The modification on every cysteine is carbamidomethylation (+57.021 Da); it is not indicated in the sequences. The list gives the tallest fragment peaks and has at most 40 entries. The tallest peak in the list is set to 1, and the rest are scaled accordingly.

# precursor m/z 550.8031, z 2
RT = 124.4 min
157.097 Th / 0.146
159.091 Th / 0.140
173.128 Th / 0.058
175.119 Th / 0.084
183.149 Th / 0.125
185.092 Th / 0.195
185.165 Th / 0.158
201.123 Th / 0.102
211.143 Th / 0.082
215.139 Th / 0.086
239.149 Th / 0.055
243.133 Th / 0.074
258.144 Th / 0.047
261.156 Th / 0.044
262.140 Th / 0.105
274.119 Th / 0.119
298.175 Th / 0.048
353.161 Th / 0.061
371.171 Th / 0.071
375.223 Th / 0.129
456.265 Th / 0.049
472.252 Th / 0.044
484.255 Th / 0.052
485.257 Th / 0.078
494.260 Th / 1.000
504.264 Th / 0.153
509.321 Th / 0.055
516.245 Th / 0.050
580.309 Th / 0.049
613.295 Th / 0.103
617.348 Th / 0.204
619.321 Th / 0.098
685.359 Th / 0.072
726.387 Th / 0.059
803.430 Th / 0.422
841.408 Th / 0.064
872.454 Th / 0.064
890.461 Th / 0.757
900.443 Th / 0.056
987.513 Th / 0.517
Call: IPSWLELDK
Match confidence: very strong
Mods: none; Mass error: +0.3 ppm; Bond coverage: 7 of 8; Protein match: Small ribosomal subunit protein uS4 (rpsD, O66484); Position in protein: 169-177; Observed mass: 1099.592 Da; Order not shown by the fragments: D8-K9
Assigned peaks:
157.097 Th / 0.146 "internal-PS-CO"
159.091 Th / 0.140 "W immonium"
173.128 Th / 0.058 "?"
175.119 Th / 0.084 "?"
183.149 Th / 0.125 "a_2"
185.092 Th / 0.195 "internal-PS"
185.165 Th / 0.158 "?"
201.123 Th / 0.102 "?"
211.143 Th / 0.082 "b_2"
215.139 Th / 0.086 "internal-LE-CO"
239.149 Th / 0.055 "?"
243.133 Th / 0.074 "internal-LE"
258.144 Th / 0.047 "?"
261.156 Th / 0.044 "?"
262.140 Th / 0.105 "y_2"
274.119 Th / 0.119 "internal-SW"
298.175 Th / 0.048 "b_3"
353.161 Th / 0.061 "internal-PSW-H2O"
371.171 Th / 0.071 "internal-PSW"
375.223 Th / 0.129 "y_3"
456.265 Th / 0.049 "?"
472.252 Th / 0.044 "?"
484.255 Th / 0.052 "b_4"
485.257 Th / 0.078 "y_8-H2O²⁺"
494.260 Th / 1.000 "y_8²⁺"
504.264 Th / 0.153 "y_4"
509.321 Th / 0.055 "?"
516.245 Th / 0.050 "internal-SWLE"
580.309 Th / 0.049 "?"
613.295 Th / 0.103 "internal-PSWLE"
617.348 Th / 0.204 "y_5"
619.321 Th / 0.098 "?"
685.359 Th / 0.072 "?"
726.387 Th / 0.059 "b_6"
803.430 Th / 0.422 "y_6"
841.408 Th / 0.064 "?"
872.454 Th / 0.064 "y_7-H2O"
890.461 Th / 0.757 "y_7"
900.443 Th / 0.056 "?"
987.513 Th / 0.517 "y_8"

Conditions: Organism of origin: Aquifex aeolicus. Sample details: strain: VF5; material: cells; medium: SME mineral medium with thiosulfate under H2/CO2; time: late exponential phase; extract: total protein extract (5% SDS), S-Trap digestion. The digesting enzyme was trypsin. The mass spectrometer used was Q Exactive, with HCD as the fragmentation method.